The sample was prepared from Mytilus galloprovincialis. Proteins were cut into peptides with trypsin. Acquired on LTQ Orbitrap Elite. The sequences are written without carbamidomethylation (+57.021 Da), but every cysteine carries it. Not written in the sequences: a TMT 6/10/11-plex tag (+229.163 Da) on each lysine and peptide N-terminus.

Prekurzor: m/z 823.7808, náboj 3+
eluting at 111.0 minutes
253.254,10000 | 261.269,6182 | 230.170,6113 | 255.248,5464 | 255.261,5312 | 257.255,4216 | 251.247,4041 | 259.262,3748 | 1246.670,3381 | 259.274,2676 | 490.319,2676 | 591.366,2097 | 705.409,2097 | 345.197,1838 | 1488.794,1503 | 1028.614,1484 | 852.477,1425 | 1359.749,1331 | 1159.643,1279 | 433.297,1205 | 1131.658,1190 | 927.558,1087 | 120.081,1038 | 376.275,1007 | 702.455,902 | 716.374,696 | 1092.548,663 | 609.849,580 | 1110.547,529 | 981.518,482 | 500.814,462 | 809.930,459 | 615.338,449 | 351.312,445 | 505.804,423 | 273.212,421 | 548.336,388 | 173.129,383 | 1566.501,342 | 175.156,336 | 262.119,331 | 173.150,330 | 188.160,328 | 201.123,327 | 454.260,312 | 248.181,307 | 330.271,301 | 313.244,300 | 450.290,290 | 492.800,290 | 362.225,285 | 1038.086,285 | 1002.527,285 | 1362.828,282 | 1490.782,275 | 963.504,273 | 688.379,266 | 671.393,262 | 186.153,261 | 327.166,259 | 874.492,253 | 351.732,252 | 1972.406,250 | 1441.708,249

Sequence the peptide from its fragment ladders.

Converting the precursor at m/z 823.7808 (3+) to neutral mass gives 2468.321 Da.

Beginning at water plus a proton (19.018), read the y ions from the C-terminus:
y1 376.275: +357.257 = K(+229.16)
y2 433.297: +57.022 = G
y3 490.319: +57.022 = G
y4 591.366: +101.047 = T
y5 705.409: +114.043 = N
y6 852.477: +147.068 = F
y7 981.518: +129.041 = E
y 1441.708: +460.190 = an unread stretch
Subtracting the last y ion from MH+: 1027.62 = an unread stretch

From a start of one proton (1.007), the b ions read from the N-terminal end:
b1 345.197: +344.190 = D with the terminal +229.16
b2 702.455: +357.258 = K(+229.16)
b4 927.558: +225.103 = maybe P + Q; order not shown
b5 1028.614: +101.056 = T
b6 1159.643: +131.029 = M
b7 1246.670: +87.027 = S
b9 1488.794: +242.124 = maybe E + L/I; order not shown

The steps fix DK(225.103 Da)TMS(242.124 Da)EFNTGGK, where a mass stands for residues that they leave open.

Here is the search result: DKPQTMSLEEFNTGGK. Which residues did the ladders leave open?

- PQ: calculated 225.111, observed 225.103
- LE: calculated 242.127, observed 242.124
Total: 2468.319 Da calculated, 2468.321 Da from the precursor.

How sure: 0.99
Ions assigned: [(120.081, "imm. F"), (230.170, "intact tag"), (327.166, "int. PQT"), (345.197, "b1"), (351.732, "b2 2+"), (376.275, "y1"), (433.297, "y2"), (490.319, "y3"), (505.804, "b5-H2O 2+"), (591.366, "y4"), (615.338, "b7-NH3 2+"), (688.379, "y5-NH3"), (702.455, "b2"), (705.409, "y5"), (852.477, "y6"), (927.558, "b4"), (963.504, "y7-H2O"), (981.518, "y7"), (1028.614, "b5"), (1092.548, "y8-H2O"), (1131.658, "a6"), (1159.643, "b6"), (1246.670, "b7"), (1441.708, "y11"), (1488.794, "b9")]